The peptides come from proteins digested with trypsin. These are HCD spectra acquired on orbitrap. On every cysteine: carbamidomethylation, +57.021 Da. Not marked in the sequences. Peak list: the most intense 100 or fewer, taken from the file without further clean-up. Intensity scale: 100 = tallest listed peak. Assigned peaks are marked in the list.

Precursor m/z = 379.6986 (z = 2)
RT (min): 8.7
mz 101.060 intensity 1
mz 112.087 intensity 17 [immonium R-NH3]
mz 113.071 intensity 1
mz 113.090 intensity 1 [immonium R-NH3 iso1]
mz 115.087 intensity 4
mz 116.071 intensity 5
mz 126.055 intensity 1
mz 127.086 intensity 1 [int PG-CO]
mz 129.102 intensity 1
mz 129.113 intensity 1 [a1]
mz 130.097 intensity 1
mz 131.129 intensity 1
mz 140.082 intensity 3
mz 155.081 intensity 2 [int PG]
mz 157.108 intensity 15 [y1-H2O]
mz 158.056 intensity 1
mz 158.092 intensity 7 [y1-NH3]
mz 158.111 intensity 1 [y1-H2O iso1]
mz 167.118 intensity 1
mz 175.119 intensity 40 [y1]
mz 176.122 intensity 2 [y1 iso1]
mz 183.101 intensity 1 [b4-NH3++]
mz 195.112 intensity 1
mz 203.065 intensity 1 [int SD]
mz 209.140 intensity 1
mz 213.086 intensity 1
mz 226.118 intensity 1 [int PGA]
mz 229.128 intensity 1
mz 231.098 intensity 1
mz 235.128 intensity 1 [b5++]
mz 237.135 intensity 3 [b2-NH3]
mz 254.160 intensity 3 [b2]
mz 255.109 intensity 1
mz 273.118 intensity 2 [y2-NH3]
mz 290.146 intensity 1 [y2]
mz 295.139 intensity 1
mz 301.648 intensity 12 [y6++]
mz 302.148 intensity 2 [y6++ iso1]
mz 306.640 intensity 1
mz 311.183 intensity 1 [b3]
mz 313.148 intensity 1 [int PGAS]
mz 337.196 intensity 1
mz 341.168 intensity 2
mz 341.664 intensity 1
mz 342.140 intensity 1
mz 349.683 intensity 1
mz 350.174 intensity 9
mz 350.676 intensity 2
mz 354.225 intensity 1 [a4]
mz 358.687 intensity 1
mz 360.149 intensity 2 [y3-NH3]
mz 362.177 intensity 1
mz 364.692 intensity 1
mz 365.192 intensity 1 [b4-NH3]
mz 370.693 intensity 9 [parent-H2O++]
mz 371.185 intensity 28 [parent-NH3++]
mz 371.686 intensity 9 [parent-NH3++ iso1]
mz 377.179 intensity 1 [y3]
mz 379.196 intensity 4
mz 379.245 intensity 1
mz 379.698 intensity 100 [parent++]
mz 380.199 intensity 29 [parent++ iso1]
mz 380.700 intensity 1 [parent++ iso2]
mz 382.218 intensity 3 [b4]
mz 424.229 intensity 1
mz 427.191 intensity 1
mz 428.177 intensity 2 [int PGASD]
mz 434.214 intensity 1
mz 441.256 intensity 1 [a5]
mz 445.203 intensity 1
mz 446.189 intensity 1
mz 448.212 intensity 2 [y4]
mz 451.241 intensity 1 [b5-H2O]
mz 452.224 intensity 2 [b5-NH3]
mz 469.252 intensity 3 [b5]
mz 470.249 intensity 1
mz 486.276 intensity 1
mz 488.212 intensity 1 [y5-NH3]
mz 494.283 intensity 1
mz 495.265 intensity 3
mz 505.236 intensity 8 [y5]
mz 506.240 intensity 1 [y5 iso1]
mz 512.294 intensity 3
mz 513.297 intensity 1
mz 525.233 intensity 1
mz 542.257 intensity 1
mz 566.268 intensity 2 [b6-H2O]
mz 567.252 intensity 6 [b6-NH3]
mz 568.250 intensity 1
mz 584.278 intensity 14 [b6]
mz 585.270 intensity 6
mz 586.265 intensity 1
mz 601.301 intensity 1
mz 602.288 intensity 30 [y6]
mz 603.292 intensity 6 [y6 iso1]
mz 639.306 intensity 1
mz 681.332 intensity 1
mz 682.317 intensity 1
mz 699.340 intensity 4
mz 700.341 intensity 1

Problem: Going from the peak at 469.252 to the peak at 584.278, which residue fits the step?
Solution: Gap: 115.026 | Match: aspartate (D) | Residue mass: 115.027

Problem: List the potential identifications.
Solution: RPGASDR (0.99)

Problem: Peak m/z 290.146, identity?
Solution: Peak m/z 290.146 -> y2: the last 2 residues (DR), charge 1+.

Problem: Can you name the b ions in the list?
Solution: b2, b3, b4, b5 and b6.

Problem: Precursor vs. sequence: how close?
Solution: Theory gives m/z 379.6988; the error is then -0.6 ppm.

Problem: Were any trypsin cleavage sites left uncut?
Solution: None were missed.